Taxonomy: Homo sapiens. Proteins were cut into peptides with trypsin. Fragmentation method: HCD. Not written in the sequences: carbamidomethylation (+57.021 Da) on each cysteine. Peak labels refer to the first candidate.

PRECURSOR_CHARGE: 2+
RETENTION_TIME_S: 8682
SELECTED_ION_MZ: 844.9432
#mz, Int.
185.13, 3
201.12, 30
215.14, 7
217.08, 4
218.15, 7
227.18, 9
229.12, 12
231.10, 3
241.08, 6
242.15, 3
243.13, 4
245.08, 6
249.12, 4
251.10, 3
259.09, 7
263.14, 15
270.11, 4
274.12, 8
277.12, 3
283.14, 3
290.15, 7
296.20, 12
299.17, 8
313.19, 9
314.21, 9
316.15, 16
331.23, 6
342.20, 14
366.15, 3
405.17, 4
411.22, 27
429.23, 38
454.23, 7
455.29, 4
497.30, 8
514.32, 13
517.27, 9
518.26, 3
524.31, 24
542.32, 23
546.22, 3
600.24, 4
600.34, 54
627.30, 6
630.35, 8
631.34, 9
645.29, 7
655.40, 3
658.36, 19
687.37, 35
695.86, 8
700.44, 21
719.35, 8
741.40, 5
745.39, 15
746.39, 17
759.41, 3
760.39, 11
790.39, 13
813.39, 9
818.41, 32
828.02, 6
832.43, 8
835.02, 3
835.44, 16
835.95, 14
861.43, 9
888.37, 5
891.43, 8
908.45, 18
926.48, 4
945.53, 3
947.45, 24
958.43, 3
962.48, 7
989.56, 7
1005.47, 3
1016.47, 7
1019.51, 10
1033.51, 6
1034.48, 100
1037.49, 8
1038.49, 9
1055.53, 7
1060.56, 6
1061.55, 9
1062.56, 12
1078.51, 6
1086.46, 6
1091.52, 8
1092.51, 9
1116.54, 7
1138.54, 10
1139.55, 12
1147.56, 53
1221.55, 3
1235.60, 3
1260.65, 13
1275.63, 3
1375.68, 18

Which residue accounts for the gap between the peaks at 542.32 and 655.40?
The peaks are 113.08 apart, matching leucine or isoleucine (L/I) with residue mass 113.08.

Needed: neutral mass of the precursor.
From (m/z − 1.00728) × 2 we get 1687.872 Da.

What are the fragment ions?
y2 = 218.15; y3 = 331.23; y6 = 600.34; y7 = 687.37; y8 = 818.41; y9 = 947.45; y10 = 1034.48; y11 = 1147.56; y12 = 1260.65; y13 = 1375.68; b2 = 201.12; b3 = 314.21; b4 = 429.23; b5 = 542.32; b6 = 655.40; y10-H2O = 1016.47; b3-H2O = 296.20; b4-H2O = 411.22; b5-H2O = 524.31; a5 = 514.32; internal LA = 185.13; internal SQ(+0.98) = 217.08; internal LL = 227.18; internal LD = 229.12; internal PGD = 270.11; internal SLD = 316.15; internal LDL = 342.20; internal PGDLA = 454.23; internal LDLL = 455.29

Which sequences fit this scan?
LSLDLLSQ(+0.98)MSPGDLAK
Estimated probability: 0.99

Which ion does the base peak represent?
The identity of the m/z 1034.48 peak is y10: the last 10 residues (SQMSPGDLAK), charge 1+.

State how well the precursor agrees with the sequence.
Compared with the calculated m/z (844.9424), the error amounts to +1.0 ppm.

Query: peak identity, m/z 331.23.
The signal at m/z 331.23 corresponds to y3, namely the last 3 residues (LAK), charge 1+.

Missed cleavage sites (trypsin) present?
Zero.